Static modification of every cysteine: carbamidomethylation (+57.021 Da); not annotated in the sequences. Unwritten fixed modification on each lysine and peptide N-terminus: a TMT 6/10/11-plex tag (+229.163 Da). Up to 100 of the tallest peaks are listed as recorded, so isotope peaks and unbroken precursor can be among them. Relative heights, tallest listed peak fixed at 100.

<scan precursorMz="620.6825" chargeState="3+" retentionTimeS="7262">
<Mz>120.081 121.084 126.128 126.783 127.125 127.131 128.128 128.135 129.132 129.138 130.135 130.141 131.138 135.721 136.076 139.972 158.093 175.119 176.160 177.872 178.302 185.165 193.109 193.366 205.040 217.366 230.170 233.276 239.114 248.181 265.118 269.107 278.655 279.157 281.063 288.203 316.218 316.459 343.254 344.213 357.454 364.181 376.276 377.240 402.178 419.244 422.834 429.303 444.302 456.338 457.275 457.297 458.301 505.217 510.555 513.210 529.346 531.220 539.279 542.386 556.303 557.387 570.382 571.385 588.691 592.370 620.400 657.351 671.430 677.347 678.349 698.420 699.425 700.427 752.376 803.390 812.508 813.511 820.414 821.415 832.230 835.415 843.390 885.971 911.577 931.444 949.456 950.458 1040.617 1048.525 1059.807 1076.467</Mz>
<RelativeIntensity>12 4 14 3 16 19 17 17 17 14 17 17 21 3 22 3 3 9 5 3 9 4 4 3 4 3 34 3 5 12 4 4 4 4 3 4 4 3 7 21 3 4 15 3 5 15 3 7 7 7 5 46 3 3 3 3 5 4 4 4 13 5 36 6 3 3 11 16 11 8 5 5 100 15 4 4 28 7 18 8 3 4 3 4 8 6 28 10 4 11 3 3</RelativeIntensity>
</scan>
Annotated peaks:
m/z 175.119: y_1 +R
m/z 288.203: y_2 +L
m/z 419.244: y_3 +M
m/z 556.303: y_4 +H
m/z 278.655: y_4++
m/z 657.351: y_5 +T
m/z 820.414: y_6 +Y
m/z 949.456: y_7 +E
m/z 1048.525: y_8 +V
m/z 344.213: b_1 +N
m/z 457.297: b_2 +L
m/z 570.382: b_3 +L
m/z 699.425: b_4 +E
m/z 812.508: b_5 +L
m/z 911.577: b_6 +V
m/z 1040.617: b_7 +E
m/z 158.093: y_1-NH3
m/z 539.279: y_4-NH3
m/z 803.390: y_6-NH3
m/z 931.444: y_7-H2O
m/z 316.218: a_1
m/z 429.303: a_2
m/z 542.386: a_3
m/z 671.430: a_4
m/z 239.114: internal-TH
m/z 265.118: internal-YT
m/z 269.107: internal-HM
m/z 402.178: internal-YTH
m/z 531.220: internal-EYTH
m/z 136.076: imm. Y
m/z 230.170: intact tag
m/z 126.128: reporter
m/z 127.125: reporter
m/z 127.131: reporter
m/z 128.128: reporter
m/z 128.135: reporter
m/z 129.132: reporter
m/z 129.138: reporter
m/z 130.135: reporter
m/z 130.141: reporter
m/z 131.138: reporter
m/z 458.301: b_2 13C
m/z 571.385: b_3 13C
m/z 700.427: b_4 13C
m/z 813.511: b_5 13C
m/z 821.415: y_6 13C
m/z 950.458: y_7 13C
Peptide: NLLELVEYTHMLR
Estimated probability: 0.99
Calculated monoisotopic mass: 1859.0178 Da; Bonds covered: 12 of 12; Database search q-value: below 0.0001; Species: Mus musculus; Neutral mass: 1859.026 Da

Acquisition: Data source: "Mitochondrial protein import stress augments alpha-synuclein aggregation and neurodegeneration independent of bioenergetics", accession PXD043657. The analysed material came from Mus musculus. Conditions of this sample: material: spinal cord, Triton X-100 insoluble fraction; extract: 0.5% Triton X-100 insoluble fraction. Cleavage enzyme: trypsin. The measurements were made on Orbitrap Fusion Lumos.